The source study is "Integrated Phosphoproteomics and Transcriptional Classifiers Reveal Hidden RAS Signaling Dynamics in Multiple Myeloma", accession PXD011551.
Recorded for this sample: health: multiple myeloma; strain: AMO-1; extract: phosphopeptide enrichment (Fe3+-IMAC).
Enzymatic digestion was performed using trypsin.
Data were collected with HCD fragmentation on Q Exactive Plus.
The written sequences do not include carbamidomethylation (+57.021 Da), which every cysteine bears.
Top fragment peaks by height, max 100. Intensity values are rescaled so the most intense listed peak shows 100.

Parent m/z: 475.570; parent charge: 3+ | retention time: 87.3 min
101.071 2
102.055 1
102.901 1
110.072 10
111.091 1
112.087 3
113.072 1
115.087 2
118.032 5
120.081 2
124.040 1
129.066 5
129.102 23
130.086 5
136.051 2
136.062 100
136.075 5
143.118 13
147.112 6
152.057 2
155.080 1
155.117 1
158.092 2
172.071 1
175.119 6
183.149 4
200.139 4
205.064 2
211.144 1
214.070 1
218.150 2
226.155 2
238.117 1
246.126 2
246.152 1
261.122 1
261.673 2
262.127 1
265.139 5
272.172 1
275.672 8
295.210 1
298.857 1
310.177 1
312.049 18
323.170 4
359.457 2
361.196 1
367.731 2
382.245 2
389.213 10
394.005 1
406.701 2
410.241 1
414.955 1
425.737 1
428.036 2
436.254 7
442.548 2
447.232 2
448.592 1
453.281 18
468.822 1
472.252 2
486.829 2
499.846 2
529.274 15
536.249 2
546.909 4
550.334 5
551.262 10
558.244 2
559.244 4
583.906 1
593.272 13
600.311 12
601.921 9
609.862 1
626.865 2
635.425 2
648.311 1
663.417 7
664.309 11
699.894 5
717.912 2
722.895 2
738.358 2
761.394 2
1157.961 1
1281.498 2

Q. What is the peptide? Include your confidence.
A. AKLS(+79.97)APLAGM(+15.99)GNAK
Match confidence: 0.99

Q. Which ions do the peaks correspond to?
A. 129.102 [y1-H2O], 130.086 [y1-NH3], 147.112 [y1], 200.139 [b2], 218.150 [y2], 275.672 [b6-H3PO4++], 295.210 [b3-H2O], 367.731 [b8-H3PO4++], 382.245 [b4-H3PO4], 389.213 [y4], 453.281 [b5-H3PO4], 472.252 [y5-CH4SO], 529.274 [y6-CH4SO], 536.249 [y5], 550.334 [b6-H3PO4], 551.262 [b5], 593.272 [y6], 600.311 [y7-CH4SO], 648.311 [b6], 663.417 [b7-H3PO4], 664.309 [y7], 761.394 [b7]

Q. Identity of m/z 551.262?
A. You are looking at b5 at m/z 551.262, which corresponds to the first 5 residues (AKLSA), charge 1+.

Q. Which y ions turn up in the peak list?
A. y1, y2, y4, y5, y6 and y7.